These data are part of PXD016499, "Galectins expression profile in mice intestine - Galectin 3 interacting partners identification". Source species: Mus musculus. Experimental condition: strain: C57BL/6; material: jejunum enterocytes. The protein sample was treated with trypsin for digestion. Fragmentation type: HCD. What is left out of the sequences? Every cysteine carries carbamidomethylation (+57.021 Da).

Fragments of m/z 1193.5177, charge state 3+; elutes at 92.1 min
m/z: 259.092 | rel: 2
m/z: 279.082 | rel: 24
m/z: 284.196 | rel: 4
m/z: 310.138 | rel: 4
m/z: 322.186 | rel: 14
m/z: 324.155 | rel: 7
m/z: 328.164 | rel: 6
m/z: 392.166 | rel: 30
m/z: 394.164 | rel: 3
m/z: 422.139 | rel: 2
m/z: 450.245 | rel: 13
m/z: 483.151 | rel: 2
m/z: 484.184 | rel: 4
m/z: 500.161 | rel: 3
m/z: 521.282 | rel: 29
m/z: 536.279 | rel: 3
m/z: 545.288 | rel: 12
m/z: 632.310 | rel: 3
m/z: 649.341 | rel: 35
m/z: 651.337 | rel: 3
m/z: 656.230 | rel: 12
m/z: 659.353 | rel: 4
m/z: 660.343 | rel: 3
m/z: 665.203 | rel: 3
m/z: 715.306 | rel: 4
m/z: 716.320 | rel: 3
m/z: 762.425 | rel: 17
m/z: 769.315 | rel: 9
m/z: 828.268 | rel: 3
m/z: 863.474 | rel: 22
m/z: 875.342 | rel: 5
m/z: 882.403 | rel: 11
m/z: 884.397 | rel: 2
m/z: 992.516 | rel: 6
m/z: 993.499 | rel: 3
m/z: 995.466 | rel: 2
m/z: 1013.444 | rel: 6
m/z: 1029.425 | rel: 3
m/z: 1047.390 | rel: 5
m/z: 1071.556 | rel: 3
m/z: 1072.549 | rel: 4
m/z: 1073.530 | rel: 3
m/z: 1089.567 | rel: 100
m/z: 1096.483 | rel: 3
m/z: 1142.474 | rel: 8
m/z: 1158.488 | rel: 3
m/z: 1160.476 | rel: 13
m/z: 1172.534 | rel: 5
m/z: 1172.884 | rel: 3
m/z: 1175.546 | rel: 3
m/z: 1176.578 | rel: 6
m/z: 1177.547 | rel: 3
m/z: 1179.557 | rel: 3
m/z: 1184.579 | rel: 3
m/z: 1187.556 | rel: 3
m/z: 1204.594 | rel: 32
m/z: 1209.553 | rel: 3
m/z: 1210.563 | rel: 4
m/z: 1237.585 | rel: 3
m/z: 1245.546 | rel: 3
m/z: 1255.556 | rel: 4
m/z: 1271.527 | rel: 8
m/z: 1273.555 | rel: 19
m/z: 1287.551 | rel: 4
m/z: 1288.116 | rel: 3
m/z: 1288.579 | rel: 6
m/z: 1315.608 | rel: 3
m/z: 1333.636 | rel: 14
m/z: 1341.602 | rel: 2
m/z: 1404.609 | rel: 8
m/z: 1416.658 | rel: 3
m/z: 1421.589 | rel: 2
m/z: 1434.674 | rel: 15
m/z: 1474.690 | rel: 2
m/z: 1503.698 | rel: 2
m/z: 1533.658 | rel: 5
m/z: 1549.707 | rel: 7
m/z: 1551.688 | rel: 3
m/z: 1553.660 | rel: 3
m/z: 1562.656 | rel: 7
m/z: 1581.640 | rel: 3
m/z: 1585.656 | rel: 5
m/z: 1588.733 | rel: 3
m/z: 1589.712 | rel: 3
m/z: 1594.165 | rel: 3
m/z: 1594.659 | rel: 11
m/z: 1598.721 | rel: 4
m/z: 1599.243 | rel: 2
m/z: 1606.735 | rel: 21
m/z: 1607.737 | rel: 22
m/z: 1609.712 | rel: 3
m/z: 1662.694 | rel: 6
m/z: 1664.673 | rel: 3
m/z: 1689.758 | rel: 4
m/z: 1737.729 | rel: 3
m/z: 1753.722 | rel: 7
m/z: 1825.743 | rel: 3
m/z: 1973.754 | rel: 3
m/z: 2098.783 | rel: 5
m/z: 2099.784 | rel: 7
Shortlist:
* M(+15.99)MLPPECGDLLMEEYM(+15.99)GDTEDPETLQAQFR (prob. 45%)
* MM(+15.99)LPPECGDLLMEEYM(+15.99)GDTEDPETLQAQFR (prob. 45%)
Organism: Mus musculus
Peak identities (top candidate): int(EE) (259.09) | b2 (279.08) | y2 (322.19) | int(PPE) (324.16) | b3 (392.17) | y3 (450.25) | int(YM(+15.99)GD) (483.15) | int(PPEC) (484.18) | y4 (521.28) | y9-H2O(2+) (536.28) | y9(2+) (545.29) | y5-NH3 (632.31) | y5 (649.34) | int(PPECGD) (656.23) | b6 (715.31) | y6 (762.43) | y7 (863.47) | b7 (875.34) | y8 (992.52) | b9 (1047.39) | y9-H2O (1071.56) | y9-NH3 (1072.55) | y9 (1089.57) | b10-CH4SO (1096.48) | b10-H2O (1142.47) | b10 (1160.48) | y10-NH3 (1187.56) | y10 (1204.59) | b11-H2O (1255.56) | b11 (1273.56) | y11-H2O (1315.61) | y11 (1333.64) | b12 (1404.61) | y12-H2O (1416.66) | y12 (1434.67) | b13 (1533.66) | y13 (1549.71) | y27-NH3(2+) (1585.66) | y14-H2O (1588.73) | y14-NH3 (1589.71) | y27(2+) (1594.17) | y27(2+) isotope (1594.66) | y14 (1606.74) | y14 isotope (1607.74) | b14 (1662.69) | y15-CH4SO (1689.76) | b15 (1825.74)